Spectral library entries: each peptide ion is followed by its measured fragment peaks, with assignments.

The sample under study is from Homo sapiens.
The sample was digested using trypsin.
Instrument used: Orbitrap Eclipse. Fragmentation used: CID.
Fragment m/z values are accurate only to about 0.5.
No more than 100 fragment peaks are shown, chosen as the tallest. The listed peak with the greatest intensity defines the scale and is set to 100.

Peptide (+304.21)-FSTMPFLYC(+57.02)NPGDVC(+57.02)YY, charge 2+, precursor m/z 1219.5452
mass=451.37, height=10
mass=452.28, height=16 (b1)
mass=505.12, height=23 (y3)
mass=640.34, height=11 (b3)
mass=664.55, height=16
mass=770.48, height=10
mass=771.41, height=72 (b4)
mass=772.48, height=12 (b4 M+1)
mass=820.42, height=22
mass=873.35, height=76 (y7)
mass=874.31, height=11 (y7 M+1)
mass=909.14, height=10
mass=917.95, height=11
mass=935.32, height=15
mass=958.51, height=12
mass=967.58, height=58
mass=976.16, height=10
mass=985.19, height=14
mass=987.34, height=30 (y8)
mass=988.35, height=12 (y8 M+1)
mass=1007.71, height=19
mass=1015.48, height=30 (b6)
mass=1016.55, height=15 (b6 M+1)
mass=1017.66, height=17
mass=1023.77, height=10
mass=1038.58, height=18
mass=1047.62, height=18
mass=1063.79, height=12
mass=1074.82, height=17
mass=1083.72, height=10
mass=1100.31, height=13
mass=1102.70, height=26
mass=1106.43, height=17
mass=1118.82, height=10
mass=1119.88, height=10
mass=1120.58, height=43
mass=1125.08, height=33
mass=1126.18, height=12
mass=1127.72, height=10
mass=1128.65, height=100 (b7)
mass=1129.53, height=30 (b7 M+1)
mass=1130.68, height=12
mass=1136.29, height=10
mass=1137.78, height=15
mass=1145.67, height=13
mass=1147.41, height=40 (y9)
mass=1148.33, height=12 (y9 M+1)
mass=1155.85, height=13
mass=1163.75, height=10
mass=1169.57, height=15
mass=1174.70, height=12
mass=1175.70, height=13
mass=1178.13, height=13
mass=1178.95, height=17
mass=1182.86, height=10
mass=1183.78, height=24
mass=1186.28, height=12
mass=1187.30, height=15
mass=1188.16, height=32
mass=1191.64, height=20
mass=1198.05, height=12
mass=1201.60, height=15
mass=1291.65, height=61 (b8)
mass=1292.73, height=22 (b8 M+1)
mass=1310.45, height=49 (y10)
mass=1311.48, height=25 (y10 M+1)
mass=1314.28, height=13
mass=1316.18, height=16
mass=1320.94, height=12
mass=1327.96, height=16
mass=1345.85, height=11
mass=1355.27, height=10
mass=1364.68, height=10
mass=1370.65, height=10
mass=1394.21, height=10
mass=1400.95, height=17
mass=1409.00, height=11
mass=1409.77, height=25
mass=1410.89, height=11
mass=1416.61, height=12
mass=1417.96, height=10
mass=1423.60, height=22 (y11)
mass=1443.05, height=12
mass=1444.28, height=12
mass=1451.72, height=51 (b9)
mass=1452.69, height=10 (b9 M+1)
mass=1456.64, height=14
mass=1473.10, height=13
mass=1519.56, height=9
mass=1565.67, height=100 (b10)
mass=1566.74, height=29 (b10 M+1)
mass=1598.10, height=10
mass=1658.66, height=11
mass=1663.00, height=10
mass=1667.67, height=80 (y13)
mass=1668.75, height=29 (y13 M+1)
mass=1834.81, height=20 (b13)
mass=1933.83, height=76 (b14)
mass=1934.82, height=31 (b14 M+1)
mass=1986.91, height=17 (y16)
Confidence: secure

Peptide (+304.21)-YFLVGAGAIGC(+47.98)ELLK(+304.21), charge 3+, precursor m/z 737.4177
mass=388.28, height=6
mass=442.77, height=2
mass=450.37, height=8
mass=451.33, height=100 (y1)
mass=452.32, height=16 (y1 M+1)
mass=468.29, height=8 (b1)
mass=506.89, height=12 (b7++)
mass=508.20, height=3
mass=522.29, height=6
mass=535.28, height=3
mass=541.66, height=2
mass=542.46, height=19 (b8++)
mass=546.40, height=3
mass=563.44, height=4
mass=564.42, height=60 (y2)
mass=565.41, height=9 (y2 M+1)
mass=566.41, height=3
mass=579.21, height=4
mass=580.31, height=2
mass=586.34, height=2
mass=598.27, height=3
mass=599.01, height=21 (b9++)
mass=615.40, height=7 (b2)
mass=623.60, height=3
mass=624.53, height=6
mass=627.50, height=7
mass=628.40, height=3
mass=643.33, height=2
mass=647.78, height=2
mass=660.68, height=2
mass=664.04, height=2
mass=671.17, height=2
mass=672.00, height=4
mass=677.48, height=20 (y3)
mass=678.54, height=4 (y3 M+1)
mass=679.38, height=3
mass=680.51, height=5
mass=681.46, height=2
mass=682.50, height=3
mass=687.25, height=2
mass=687.90, height=3
mass=692.43, height=8 (y11++)
mass=693.43, height=6
mass=701.51, height=3
mass=702.80, height=2
mass=707.30, height=16
mass=708.34, height=5
mass=709.44, height=5
mass=719.28, height=10
mass=720.30, height=7
mass=723.58, height=3
mass=726.52, height=2
mass=728.46, height=9 (b3)
mass=758.56, height=3
mass=767.48, height=28 (b12++)
mass=768.59, height=2
mass=785.26, height=4
mass=789.26, height=4
mass=802.40, height=2
mass=803.26, height=3
mass=805.42, height=4
mass=806.44, height=5
mass=808.91, height=2
mass=810.10, height=5
mass=811.04, height=2
mass=814.78, height=3
mass=820.35, height=15
mass=821.34, height=4
mass=822.59, height=2
mass=823.86, height=54 (b13++)
mass=824.50, height=24
mass=825.53, height=3
mass=826.57, height=4
mass=827.53, height=51 (b4)
mass=828.61, height=14 (b4 M+1)
mass=833.07, height=3
mass=841.75, height=3
mass=871.61, height=4
mass=880.66, height=88 (b14++)
mass=882.38, height=3
mass=884.56, height=4 (b5)
mass=919.37, height=5
mass=933.37, height=15
mass=934.44, height=6
mass=955.55, height=13 (b6)
mass=956.54, height=5 (b6 M+1)
mass=957.61, height=4
mass=962.93, height=2
mass=1012.62, height=4 (b7)
mass=1014.51, height=7 (y6)
mass=1015.64, height=2 (y6 M+1)
mass=1019.21, height=2
mass=1032.47, height=4
mass=1066.53, height=2
mass=1083.63, height=9 (b8)
mass=1084.60, height=3 (b8 M+1)
mass=1127.62, height=2 (y7)
mass=1196.70, height=7 (b9)
mass=1197.66, height=2 (b9 M+1)
mass=1292.70, height=2
Confidence: probable

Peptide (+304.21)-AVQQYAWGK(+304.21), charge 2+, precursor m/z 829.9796
mass=305.08, height=10
mass=348.33, height=7 (a1)
mass=376.22, height=33 (b1)
mass=388.28, height=8
mass=436.22, height=8
mass=447.39, height=9 (a2)
mass=451.26, height=26 (y1)
mass=475.28, height=36 (b2)
mass=507.29, height=7
mass=508.32, height=78 (y2)
mass=509.31, height=19 (y2 M+1)
mass=603.37, height=37 (b3)
mass=604.41, height=8 (b3 M+1)
mass=617.41, height=8
mass=620.47, height=7
mass=662.34, height=12
mass=663.27, height=6
mass=694.41, height=89 (y3)
mass=695.39, height=13 (y3 M+1)
mass=703.51, height=12
mass=714.04, height=12
mass=715.51, height=11
mass=716.40, height=10
mass=730.44, height=31
mass=731.40, height=56 (b4)
mass=749.11, height=16
mass=765.41, height=60 (y4)
mass=766.39, height=13 (y4 M+1)
mass=776.63, height=26
mass=780.21, height=17
mass=788.52, height=7
mass=789.68, height=10
mass=797.83, height=30
mass=798.50, height=79
mass=799.51, height=7
mass=801.51, height=7
mass=802.49, height=9
mass=805.27, height=9
mass=806.61, height=12
mass=808.63, height=7
mass=810.24, height=8
mass=811.69, height=23
mass=812.51, height=13
mass=813.52, height=12
mass=814.78, height=15
mass=817.85, height=7
mass=820.25, height=7
mass=821.22, height=37 (p-H2O++)
mass=821.93, height=11
mass=866.41, height=14
mass=894.49, height=67 (b5)
mass=895.36, height=15 (b5 M+1)
mass=928.53, height=50 (y5)
mass=929.50, height=14 (y5 M+1)
mass=937.55, height=7 (a6)
mass=946.07, height=9
mass=954.45, height=7
mass=965.52, height=100 (b6)
mass=966.52, height=27 (b6 M+1)
mass=991.30, height=7
mass=1010.19, height=6
mass=1038.40, height=7
mass=1039.54, height=17 (y6-NH3)
mass=1054.49, height=7
mass=1056.47, height=28 (y6)
mass=1057.34, height=9 (y6 M+1)
mass=1107.57, height=8
mass=1123.66, height=19
mass=1124.57, height=7
mass=1151.57, height=70 (b7)
mass=1152.54, height=26 (b7 M+1)
mass=1166.36, height=14
mass=1167.53, height=19
mass=1168.63, height=6
mass=1184.56, height=43 (y7)
mass=1185.59, height=9 (y7 M+1)
mass=1208.55, height=21 (b8)
mass=1209.62, height=11 (b8 M+1)
mass=1222.66, height=9
mass=1223.54, height=12
mass=1242.60, height=7
mass=1252.63, height=7
mass=1283.61, height=42 (y8)
mass=1284.64, height=10 (y8 M+1)
mass=1354.70, height=9
mass=1355.70, height=9
mass=1426.94, height=9
mass=1429.77, height=21
mass=1430.72, height=14
mass=1483.71, height=6
mass=1485.84, height=7
mass=1497.73, height=41
mass=1498.72, height=66
mass=1499.67, height=41
mass=1500.71, height=41
mass=1501.79, height=67
mass=1502.75, height=48
mass=1503.80, height=74
mass=1504.77, height=96
mass=1505.69, height=21
Confidence: secure

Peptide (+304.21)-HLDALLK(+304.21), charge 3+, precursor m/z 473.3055
mass=282.65, height=2
mass=335.71, height=12 (b3++)
mass=357.22, height=2
mass=371.31, height=69 (b4++)
mass=388.32, height=2
mass=404.78, height=6
mass=413.70, height=24
mass=414.35, height=7 (a1)
mass=418.86, height=5 (b5-H2O++)
mass=427.84, height=100 (b5++)
mass=442.23, height=3 (b1)
mass=450.45, height=5
mass=451.28, height=55 (y1)
mass=452.28, height=8 (y1 M+1)
mass=461.33, height=2
mass=462.35, height=1
mass=464.51, height=2
mass=484.26, height=10 (b6++)
mass=484.87, height=3
mass=563.44, height=3
mass=564.39, height=42 (y2)
mass=565.39, height=7 (y2 M+1)
mass=670.27, height=1
mass=677.51, height=5 (y3)
mass=741.43, height=3 (b4)
mass=748.51, height=3 (y4)
mass=791.53, height=1
mass=854.50, height=2 (b5)
Confidence: secure